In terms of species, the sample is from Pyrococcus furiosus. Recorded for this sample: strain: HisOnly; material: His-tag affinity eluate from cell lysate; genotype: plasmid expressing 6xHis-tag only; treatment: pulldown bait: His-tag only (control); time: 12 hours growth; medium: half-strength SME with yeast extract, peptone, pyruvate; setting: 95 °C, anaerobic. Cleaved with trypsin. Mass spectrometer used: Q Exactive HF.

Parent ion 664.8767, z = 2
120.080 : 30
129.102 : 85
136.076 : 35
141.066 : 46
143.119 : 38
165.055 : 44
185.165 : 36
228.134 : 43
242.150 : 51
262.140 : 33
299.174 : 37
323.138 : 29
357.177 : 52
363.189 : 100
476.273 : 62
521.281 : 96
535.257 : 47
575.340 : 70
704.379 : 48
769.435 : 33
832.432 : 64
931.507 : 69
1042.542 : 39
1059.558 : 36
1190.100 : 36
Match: VGIQVQEVITDK - secure
Modified residues: none; Molecular formula: C58H101N15O20; Calculated mass: 1327.7347 Da; Matched intensity: 67%; Bonds covered: 8 of 11; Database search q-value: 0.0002; From protein: Related to inosine monophosphate dehydrogenase (PF0321, Q8U3Y0); Residues: 2-13; Measured neutral mass: 1327.739 Da; Order taken from the database: V1-I3, D11-K12
Fragment assignments: 129.102 -> a2, 228.134 -> internal QV, 242.150 -> internal IQ, 262.140 -> y2, 357.177 -> internal VQE, 363.189 -> y3, 476.273 -> y4, 521.281 -> y9-H2O^2, 575.340 -> y5, 704.379 -> y6, 832.432 -> y7, 931.507 -> y8, 1042.542 -> y9-NH3, 1059.558 -> y9